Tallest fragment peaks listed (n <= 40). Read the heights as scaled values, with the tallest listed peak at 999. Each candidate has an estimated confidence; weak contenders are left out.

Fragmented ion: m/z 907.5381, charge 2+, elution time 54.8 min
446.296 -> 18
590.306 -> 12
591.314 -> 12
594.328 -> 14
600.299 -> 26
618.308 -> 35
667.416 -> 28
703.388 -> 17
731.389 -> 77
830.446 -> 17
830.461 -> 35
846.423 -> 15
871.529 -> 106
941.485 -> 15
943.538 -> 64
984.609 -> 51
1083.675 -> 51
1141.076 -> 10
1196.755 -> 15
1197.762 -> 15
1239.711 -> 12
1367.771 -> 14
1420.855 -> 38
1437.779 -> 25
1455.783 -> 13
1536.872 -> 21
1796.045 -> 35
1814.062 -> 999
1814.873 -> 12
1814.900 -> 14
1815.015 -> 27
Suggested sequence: FFVSHLVLPQTVSVLK
Reliability: 99%
Modified residues: none | Calculated mass: 1813.0502 Da | Precursor mass error: +6.3 ppm | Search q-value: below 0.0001 | From protein: glycine dehydrogenase (aminomethyl-transferring) (gcvP, A0A3M7TGG4) | Location: 169-184 | Precursor neutral mass: 1813.062 Da | Order not shown by the fragments: F1-V3, P9-V12, V14-K16
Labelled peaks:
446.296 -> 18 y4+
590.306 -> 12 a5+
591.314 -> 12 unassigned
594.328 -> 14 unassigned
600.299 -> 26 b5-H2O+
618.308 -> 35 b5+
667.416 -> 28 y12++
703.388 -> 17 a6+
731.389 -> 77 b6+
830.446 -> 17 unassigned
830.461 -> 35 b7+
846.423 -> 15 unassigned
871.529 -> 106 y8+
941.485 -> 15 unassigned
943.538 -> 64 b8+
984.609 -> 51 y9+
1083.675 -> 51 y10+
1141.076 -> 10 unassigned
1196.755 -> 15 y11+
1197.762 -> 15 y11+ isotope
1239.711 -> 12 unassigned
1367.771 -> 14 unassigned
1420.855 -> 38 y13+
1437.779 -> 25 b13-H2O+
1455.783 -> 13 b13+
1536.872 -> 21 b14-H2O+
1796.045 -> 35 unassigned
1814.062 -> 999 p+
1814.873 -> 12 unassigned
1814.900 -> 14 unassigned
1815.015 -> 27 unassigned

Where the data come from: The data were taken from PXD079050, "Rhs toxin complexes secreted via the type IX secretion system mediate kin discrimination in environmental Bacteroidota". The material is from Chryseobacterium nematophagum. Experimental condition: material: culture supernatant (secreted proteins); time: overnight culture; extract: TCA precipitation. Protein cleavage by trypsin. Acquisition instrument: timsTOF HT.